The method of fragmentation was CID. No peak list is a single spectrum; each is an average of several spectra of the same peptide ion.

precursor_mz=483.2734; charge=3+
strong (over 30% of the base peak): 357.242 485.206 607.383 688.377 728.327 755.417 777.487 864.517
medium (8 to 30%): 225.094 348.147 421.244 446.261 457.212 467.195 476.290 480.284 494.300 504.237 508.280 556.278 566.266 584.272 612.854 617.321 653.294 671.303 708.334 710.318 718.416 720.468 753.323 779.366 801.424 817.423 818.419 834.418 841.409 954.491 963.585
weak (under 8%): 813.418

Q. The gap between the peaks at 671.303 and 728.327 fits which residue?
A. The gap amounts to 57.024; the matching residue is glycine (G) at residue mass 57.021.

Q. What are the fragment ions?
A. 225.094 -> b2; 348.147 -> internal-SPY; 357.242 -> y3; 421.244 -> internal-GILH; 457.212 -> a4; 467.195 -> b4-18; 476.290 -> y4-18; 485.206 -> b4; 494.300 -> y4; 504.237 -> internal-PYVSG; 556.278 -> a5; 566.266 -> b5-18; 584.272 -> b5; 607.383 -> y5; 617.321 -> internal-PYVSGI; 653.294 -> b6-18; 671.303 -> b6; 710.318 -> b7-18; 720.468 -> y6; 728.327 -> b7; 777.487 -> y7; 813.418 -> a8; 841.409 -> b8; 864.517 -> y8; 954.491 -> b9; 963.585 -> y9

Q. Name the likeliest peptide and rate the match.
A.
1. HSPYVSGILHPLK | 99%

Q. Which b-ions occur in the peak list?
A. b2, b4, b5, b6, b7, b8 and b9.

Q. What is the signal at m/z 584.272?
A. The ion b5 gives the peak at m/z 584.272; it corresponds to the first 5 residues (HSPYV), charge 1+.